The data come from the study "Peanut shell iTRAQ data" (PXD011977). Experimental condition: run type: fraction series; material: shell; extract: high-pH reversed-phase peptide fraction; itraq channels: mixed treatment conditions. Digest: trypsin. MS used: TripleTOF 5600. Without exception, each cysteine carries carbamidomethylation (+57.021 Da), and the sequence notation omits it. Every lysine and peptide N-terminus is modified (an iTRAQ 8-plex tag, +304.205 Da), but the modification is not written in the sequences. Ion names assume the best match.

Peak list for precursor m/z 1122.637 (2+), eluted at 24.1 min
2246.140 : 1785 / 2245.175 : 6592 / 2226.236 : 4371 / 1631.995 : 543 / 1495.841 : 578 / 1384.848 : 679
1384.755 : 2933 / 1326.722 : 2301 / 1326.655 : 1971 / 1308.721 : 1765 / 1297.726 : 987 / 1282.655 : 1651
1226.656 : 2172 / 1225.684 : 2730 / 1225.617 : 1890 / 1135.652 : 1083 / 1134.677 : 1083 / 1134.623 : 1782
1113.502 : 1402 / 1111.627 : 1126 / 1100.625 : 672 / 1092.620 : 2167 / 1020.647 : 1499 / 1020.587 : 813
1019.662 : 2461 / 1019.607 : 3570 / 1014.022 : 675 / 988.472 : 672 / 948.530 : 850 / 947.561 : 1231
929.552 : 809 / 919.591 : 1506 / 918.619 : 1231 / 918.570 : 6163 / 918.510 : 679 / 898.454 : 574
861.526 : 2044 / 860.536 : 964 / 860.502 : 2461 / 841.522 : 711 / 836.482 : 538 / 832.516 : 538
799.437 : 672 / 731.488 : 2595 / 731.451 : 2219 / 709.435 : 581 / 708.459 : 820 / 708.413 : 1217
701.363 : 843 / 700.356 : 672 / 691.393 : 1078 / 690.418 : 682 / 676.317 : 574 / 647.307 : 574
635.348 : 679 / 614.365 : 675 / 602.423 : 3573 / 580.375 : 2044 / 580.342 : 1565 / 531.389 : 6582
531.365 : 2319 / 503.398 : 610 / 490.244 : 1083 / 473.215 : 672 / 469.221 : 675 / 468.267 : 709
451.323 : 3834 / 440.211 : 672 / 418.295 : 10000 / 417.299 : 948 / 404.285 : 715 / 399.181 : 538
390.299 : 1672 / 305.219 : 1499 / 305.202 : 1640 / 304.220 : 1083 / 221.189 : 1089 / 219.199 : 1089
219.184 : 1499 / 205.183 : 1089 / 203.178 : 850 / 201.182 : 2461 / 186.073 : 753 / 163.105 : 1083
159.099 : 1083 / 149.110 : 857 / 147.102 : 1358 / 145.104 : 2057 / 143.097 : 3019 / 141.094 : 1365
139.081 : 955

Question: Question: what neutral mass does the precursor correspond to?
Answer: The value is 2243.259 Da, the product of (m/z − 1.00728) and 2.

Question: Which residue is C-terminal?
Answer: Lysine [K].

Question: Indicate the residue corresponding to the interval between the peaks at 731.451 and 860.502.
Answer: Measured gap 129.051 versus residue mass 129.043: a match to glutamate (E).

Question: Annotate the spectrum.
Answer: 390.299 is a(1), 418.295 is b(1), 451.323 is y(1), 531.389 is b(2), 602.423 is b(3), 690.418 is y(3)-H2O, 691.393 is y(3)-NH3, 708.413 is y(3), 731.451 is b(4), 860.502 is b(5), 918.570 is y(5), 1019.607 is y(6), 1134.623 is y(7), 1225.617 is b(8), 1326.655 is b(9)

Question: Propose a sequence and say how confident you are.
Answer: LIAEESYDTPIQEK, very strong, 99%

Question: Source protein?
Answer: Protein SGT1 homolog (Ahy_B05g073887, A0A444YXB6), residues 116 to 129.